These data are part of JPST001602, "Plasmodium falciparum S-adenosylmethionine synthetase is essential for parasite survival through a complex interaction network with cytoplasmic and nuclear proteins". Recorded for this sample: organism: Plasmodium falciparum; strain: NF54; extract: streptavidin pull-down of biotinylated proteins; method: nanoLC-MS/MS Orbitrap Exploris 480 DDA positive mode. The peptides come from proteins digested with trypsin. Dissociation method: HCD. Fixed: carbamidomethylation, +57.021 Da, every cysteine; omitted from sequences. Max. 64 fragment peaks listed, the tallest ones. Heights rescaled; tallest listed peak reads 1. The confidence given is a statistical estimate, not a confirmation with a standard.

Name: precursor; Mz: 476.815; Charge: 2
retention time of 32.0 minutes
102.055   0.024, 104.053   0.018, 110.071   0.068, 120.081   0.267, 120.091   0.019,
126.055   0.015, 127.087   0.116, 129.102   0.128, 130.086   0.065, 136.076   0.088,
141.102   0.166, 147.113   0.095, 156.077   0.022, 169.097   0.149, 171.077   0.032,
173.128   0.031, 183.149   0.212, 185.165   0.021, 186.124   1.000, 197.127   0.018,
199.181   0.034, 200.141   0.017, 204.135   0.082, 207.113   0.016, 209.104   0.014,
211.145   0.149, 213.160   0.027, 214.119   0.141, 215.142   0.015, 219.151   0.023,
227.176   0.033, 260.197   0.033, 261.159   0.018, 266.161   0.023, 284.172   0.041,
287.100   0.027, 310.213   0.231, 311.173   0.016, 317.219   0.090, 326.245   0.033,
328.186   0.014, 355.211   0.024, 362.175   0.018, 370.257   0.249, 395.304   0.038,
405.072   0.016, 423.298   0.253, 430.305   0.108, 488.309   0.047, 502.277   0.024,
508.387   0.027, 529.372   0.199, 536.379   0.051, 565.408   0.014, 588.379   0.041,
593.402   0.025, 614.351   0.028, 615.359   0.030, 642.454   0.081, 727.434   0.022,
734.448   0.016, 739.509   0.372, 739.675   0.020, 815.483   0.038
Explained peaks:
- 147.113: y(1)
- 204.135: y(2)
- 317.219: y(3)
- 430.305: y(4)
- 529.372: y(5)
- 642.454: y(6)
- 739.509: y(7)
- 370.257: y(7)^2+
- 214.119: b(2)
- 311.173: b(3)
- 129.102: y(1)-H2O
- 130.086: y(1)-NH3
- 186.124: a(2)
- 183.149: internal PI-CO
- 185.165: internal IV-CO
- 197.127: internal VP
- 199.181: internal LI-CO
- 211.145: internal PI
- 213.160: internal IV
- 227.176: internal LI
- 310.213: internal VPI
- 326.245: internal IVL
- 423.298: internal PIVL
- 536.379: internal PIVLI
- 593.402: internal PIVLIG
Candidate peptides:
- NVPIVLIGK, probability 0.99
Intensity explained: 69%; Cleavages seen: 7 of 8; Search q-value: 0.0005; Neutral mass: 951.615 Da; Stretches of unproven order: N1-V2